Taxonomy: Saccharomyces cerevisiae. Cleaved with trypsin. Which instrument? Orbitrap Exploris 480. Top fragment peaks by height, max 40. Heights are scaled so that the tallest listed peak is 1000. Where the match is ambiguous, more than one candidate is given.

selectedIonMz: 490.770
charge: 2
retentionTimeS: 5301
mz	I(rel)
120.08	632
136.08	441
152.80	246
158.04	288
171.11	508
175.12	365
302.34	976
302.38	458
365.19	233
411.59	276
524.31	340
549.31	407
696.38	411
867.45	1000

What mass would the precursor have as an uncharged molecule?
With 1.00728 as the proton mass, (m/z − 1.00728) × 2 = 979.525 Da.

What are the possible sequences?
1. LGNFNLFR [almost certain]

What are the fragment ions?
- y1, 175.12
- y4, 549.31
- y5, 696.38
- y7, 867.45
- b2, 171.11
- Imm-F, 120.08

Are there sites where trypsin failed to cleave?
It has none.

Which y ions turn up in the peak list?
y1, y4, y5 and y7.